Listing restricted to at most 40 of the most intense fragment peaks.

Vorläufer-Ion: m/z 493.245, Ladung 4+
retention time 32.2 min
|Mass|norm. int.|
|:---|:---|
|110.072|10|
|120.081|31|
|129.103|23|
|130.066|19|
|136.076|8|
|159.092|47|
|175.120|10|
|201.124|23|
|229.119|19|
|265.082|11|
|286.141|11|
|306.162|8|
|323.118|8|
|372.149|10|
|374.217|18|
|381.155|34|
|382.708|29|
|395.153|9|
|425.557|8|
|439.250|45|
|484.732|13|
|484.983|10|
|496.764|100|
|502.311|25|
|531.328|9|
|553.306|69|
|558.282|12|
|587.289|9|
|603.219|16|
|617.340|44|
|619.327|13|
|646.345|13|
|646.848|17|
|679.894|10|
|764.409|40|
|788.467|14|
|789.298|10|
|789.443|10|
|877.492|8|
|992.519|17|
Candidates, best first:
  NPSHNEWLDLFDKQAR [99%]
Elemental formula: C87H128N26O27 | Matched intensity: 71% | From protein: DUF262 domain-containing protein (SAMN02745219_00395, A0A1M6BD35) | Residues: 475-490 | Precursor neutral mass: 1968.951 Da
Ions assigned:
496.764,y8++
553.306,y9++
159.092,W immonium
439.250,y7++
617.340,y5
764.409,y6
381.155,internal HNE
120.081,F immonium
382.708,y6++
502.311,y4
201.124,internal LD-CO
229.119,internal LD
374.217,y3
992.519,y8
646.848,y10++ 13C
646.345,y10++
175.120,y1
110.072,H immonium
877.492,y7

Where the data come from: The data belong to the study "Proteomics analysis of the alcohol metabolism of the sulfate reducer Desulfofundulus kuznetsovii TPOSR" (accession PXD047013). Taxonomy: Desulfofundulus sp. TPOSR. Sample conditions: strain: TPOSR (DSM 110707); genome: GCF_011393055.1; material: cells; treatment: lactate (20 mM) as electron donor; time: mid-exponential phase. Protein digestion was performed with trypsin. The instrument was Orbitrap Exploris 480, and the fragmentation method was HCD.